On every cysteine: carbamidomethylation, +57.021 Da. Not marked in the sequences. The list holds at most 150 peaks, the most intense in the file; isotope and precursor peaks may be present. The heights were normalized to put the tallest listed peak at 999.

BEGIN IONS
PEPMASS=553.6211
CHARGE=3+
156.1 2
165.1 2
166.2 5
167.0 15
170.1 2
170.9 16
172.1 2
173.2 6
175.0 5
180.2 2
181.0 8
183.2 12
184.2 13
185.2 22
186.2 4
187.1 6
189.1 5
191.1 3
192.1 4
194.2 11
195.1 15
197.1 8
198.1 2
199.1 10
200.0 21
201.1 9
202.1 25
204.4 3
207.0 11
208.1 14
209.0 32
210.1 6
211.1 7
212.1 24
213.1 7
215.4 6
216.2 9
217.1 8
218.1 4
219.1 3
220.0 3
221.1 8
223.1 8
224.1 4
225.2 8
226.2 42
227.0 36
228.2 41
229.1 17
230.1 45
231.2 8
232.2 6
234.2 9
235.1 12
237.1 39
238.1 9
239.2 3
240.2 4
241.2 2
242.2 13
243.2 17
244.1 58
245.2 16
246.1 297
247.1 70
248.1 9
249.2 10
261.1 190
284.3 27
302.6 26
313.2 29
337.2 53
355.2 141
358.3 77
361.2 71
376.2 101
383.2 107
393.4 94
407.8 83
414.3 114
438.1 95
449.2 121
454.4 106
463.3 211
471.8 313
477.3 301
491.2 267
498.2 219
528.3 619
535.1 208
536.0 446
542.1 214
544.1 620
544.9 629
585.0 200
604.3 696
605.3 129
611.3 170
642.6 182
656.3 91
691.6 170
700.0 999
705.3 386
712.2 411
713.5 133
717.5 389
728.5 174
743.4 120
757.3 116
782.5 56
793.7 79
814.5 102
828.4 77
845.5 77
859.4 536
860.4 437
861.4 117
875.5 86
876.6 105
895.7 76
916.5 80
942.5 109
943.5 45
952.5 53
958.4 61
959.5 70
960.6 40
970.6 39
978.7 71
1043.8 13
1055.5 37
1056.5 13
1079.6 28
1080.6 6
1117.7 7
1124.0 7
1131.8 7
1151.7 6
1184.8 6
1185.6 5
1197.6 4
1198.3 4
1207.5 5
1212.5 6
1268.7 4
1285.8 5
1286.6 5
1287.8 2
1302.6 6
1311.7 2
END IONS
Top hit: SNKHIYAQIIDDNK 99%
Modified residues: none
Chemical formula: C72H115N21O24
Calculated monoisotopic mass: 1657.8424 Da
Mass error: -0.5 ppm
Explained intensity: 42%
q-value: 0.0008
From protein: Large ribosomal subunit protein uL18 (rplR, A6QJ76)
Residues: 36-49
Taxon: Staphylococcus aureus
Neutral mass: 1657.841 Da
Order not shown by the fragments: S1-N2, K3-I5
Ion assignments:
185.2: b2-NH3
202.1: b2
244.1: y2-NH3
246.1: y4^2
261.1: y2
313.2: b3-NH3
376.2: y3
407.8: b7^2
414.3: y7-H2O^2
449.2: b4-H2O
471.8: b8^2
491.2: y4
528.3: b9^2
585.0: b10^2
604.3: y5
605.3: y5 M+1
642.6: b11^2
656.3: y11-H2O^2
700.0: b12^2
717.5: y6
743.4: b6
757.3: b13^2
814.5: b7
828.4: y7-NH3
845.5: y7
916.5: y8
942.5: b8
943.5: b8 M+1
1055.5: b9
1056.5: b9 M+1
1079.6: y9
1080.6: y9 M+1

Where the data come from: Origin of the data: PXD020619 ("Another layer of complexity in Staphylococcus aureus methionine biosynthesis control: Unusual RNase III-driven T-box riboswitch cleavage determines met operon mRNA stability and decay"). Organism(s): Staphylococcus aureus subsp. aureus str. Newman. Cleaved with trypsin. MS2 resolution: low (0.5 m/z tolerance).